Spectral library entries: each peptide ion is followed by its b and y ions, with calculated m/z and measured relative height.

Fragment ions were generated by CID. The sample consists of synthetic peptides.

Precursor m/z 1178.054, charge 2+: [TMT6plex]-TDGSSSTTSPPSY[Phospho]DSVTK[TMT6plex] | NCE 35
376.276/5 [y1]
446.245/33 [b2]
477.323/10 [y2]
503.266/2 [b3]
576.392/2 [y3]
590.298/4 [b4]
651.813/1 [y9^2]
663.424/39 [y4]
677.330/7 [b5]
695.329/2 [y10^2]
764.362/5 [b6]
778.451/5 [y5]
865.410/8 [b7]
966.458/15 [b8]
1012.949/1 [y17^2]
1021.480/4 [y6]
1053.490/69 [b9]
1108.512/7 [y7]
1150.542/31 [b10]
1205.565/20 [y8]
1247.595/2 [b11]
1302.618/100 [y9]
1334.627/2 [b12]
1389.650/13 [y10]
1490.698/7 [y11]
1577.657/2 [b13]
1591.745/4 [y12]
1678.777/4 [y13]
1692.684/14 [b14]
1765.809/3 [y14]
1852.841/1 [y15]
1878.784/1 [b16]
1909.863/21 [y16]
1979.832/1 [b17]

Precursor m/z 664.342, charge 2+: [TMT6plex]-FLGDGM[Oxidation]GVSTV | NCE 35
219.134/7 [y2]
306.166/27 [y3]
377.239/6 [b1]
462.256/11 [y5]
490.323/8 [b2]
547.344/6 [b3]
609.291/1 [y6]
719.393/1 [b5]
838.361/7 [y9]
866.428/11 [b6]
923.449/8 [b7]
951.445/3 [y10]
1022.518/100 [b8]
1109.550/20 [b9]

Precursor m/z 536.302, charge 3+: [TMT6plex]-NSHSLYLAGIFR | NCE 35
175.119/4 [y1]
284.656/16 [b3^2]
322.187/5 [y2]
328.172/48 [b4^2]
338.711/1 [y6^2]
344.213/3 [b1]
384.714/35 [b5^2]
420.242/2 [y7^2]
431.245/9 [b2]
435.271/7 [y3]
466.245/100 [b6^2]
476.784/1 [y8^2]
492.293/64 [y4]
520.300/6 [y9^2]
522.787/34 [b7^2]
558.306/40 [b8^2]
563.330/73 [y5]
568.304/14 [b3]
586.817/12 [b9^2]
632.346/3 [y11^2]
643.359/3 [b10^2]
655.336/6 [b4]
676.414/50 [y6]
716.893/3 [b11^2]
768.420/6 [b5]
839.477/45 [y7]
931.484/1 [b6]
952.561/8 [y8]
1039.594/4 [y9]